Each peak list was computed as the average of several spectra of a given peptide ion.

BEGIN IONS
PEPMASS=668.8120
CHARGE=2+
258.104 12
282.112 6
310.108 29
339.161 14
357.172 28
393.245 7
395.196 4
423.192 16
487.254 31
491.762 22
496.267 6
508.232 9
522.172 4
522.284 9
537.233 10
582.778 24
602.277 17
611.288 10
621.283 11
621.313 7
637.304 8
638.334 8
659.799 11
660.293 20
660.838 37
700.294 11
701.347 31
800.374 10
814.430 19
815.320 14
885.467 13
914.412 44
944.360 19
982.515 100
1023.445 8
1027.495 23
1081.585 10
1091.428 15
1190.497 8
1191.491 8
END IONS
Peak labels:
393.245,y3
522.284,y4
637.304,y5
800.374,y6
914.412,y7
1027.495,y8
582.778,y9^2+
611.288,y10^2+
310.108,b3
423.192,b4
537.233,b5
700.294,b6
815.320,b7
944.360,b8
1091.428,b9
1190.497,b10
282.112,a3
395.196,a4
659.799,parent-H2O^2+
660.293,parent-NH3^2+
522.172,internal NYDE
1191.491,b10 M+1
Best hit: DGHINYDEFVK
ID confidence: 99%
Mods: none
Molecular formula: C60H85N15O20
Share of listed intensity explained: 45%
Backbone bonds with an ion: 10 of 10
Order not fixed by the main ion series: none

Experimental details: Sample origin: Zea mays. Fragmentation | CID.